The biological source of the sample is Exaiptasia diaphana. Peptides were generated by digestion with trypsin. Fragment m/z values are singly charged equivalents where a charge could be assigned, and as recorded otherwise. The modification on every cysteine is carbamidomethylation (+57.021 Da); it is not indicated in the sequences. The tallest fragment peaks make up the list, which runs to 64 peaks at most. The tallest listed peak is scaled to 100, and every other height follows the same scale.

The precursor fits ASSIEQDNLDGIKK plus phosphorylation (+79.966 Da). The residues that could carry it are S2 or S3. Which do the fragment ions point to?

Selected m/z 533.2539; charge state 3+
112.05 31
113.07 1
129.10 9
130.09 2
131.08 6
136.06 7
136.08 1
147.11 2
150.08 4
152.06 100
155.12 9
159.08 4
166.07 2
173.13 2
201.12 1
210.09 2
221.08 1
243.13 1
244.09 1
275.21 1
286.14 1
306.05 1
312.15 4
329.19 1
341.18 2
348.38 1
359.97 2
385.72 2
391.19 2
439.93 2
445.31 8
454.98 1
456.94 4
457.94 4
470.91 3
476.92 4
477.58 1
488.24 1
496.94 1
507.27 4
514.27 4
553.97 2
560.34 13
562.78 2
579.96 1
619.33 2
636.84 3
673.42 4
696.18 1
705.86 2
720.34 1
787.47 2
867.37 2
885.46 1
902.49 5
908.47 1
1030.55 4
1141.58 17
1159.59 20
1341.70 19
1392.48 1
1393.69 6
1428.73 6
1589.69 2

The signal assigned to b2 at 159.08 and y12++ at 720.34 is compatible with S3 and not with S2. Modification site S3, peptide ASS[Phospho]IEQDNLDGIKK.

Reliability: 98%
Marked peaks:
mz,ion
147.11,y1
275.21,y2
445.31,y4
560.34,y5
673.42,y6
787.47,y7
902.49,y8
1030.55,y9
1159.59,y10
636.84,y11++
720.34,y12++
159.08,b2
129.10,y1-H2O
130.09,y1-NH3
385.72,y7-NH3++
885.46,y8-NH3
507.27,y9-NH3++
1141.58,y10-H2O
1341.70,y12-H3PO4
1428.73,y13-H3PO4
341.18,b4-H3PO4
131.08,a2
286.14,internal-LDG